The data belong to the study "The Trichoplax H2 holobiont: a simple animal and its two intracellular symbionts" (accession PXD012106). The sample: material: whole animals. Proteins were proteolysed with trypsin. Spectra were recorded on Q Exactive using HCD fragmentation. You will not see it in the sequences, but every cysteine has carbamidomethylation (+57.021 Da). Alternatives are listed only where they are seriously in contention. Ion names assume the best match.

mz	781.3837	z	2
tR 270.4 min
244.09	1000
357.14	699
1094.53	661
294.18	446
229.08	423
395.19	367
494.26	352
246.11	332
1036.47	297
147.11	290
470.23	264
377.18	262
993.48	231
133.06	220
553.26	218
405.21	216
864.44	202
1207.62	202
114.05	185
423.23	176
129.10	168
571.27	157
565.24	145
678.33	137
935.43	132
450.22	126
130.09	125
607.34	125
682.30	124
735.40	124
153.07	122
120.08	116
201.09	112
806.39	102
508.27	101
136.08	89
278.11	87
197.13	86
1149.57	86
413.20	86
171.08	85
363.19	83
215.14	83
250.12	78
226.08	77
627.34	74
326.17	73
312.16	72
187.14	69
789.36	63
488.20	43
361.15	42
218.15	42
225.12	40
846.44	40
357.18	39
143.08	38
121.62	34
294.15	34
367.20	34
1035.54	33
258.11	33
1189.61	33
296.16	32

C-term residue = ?
Residue: lysine (K).

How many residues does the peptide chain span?
Length: 14 residues.

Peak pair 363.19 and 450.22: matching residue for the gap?
For a gap of 87.03, the match is serine (S), with residue mass 87.03.

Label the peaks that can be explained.
- y1, 147.11
- y3, 363.19
- y4, 450.22
- y5, 565.24
- y6, 678.33
- y7, 806.39
- y8, 935.43
- y9, 1036.47
- y10, 1149.57
- b2, 225.12
- b3, 312.16
- b4, 413.20
- b6, 627.34
- y1-H2O, 129.10
- y1-NH3, 130.09
- y7-NH3, 789.36
- b3-H2O, 294.15
- b4-H2O, 395.19
- b5-H2O, 508.27
- b10-H2O, 1094.53
- a2, 197.13
- internal-QLD, 357.18

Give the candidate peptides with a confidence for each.
  [Gln->pyro-Glu]-QLSTLTEQLDSSEK (prob. 99%)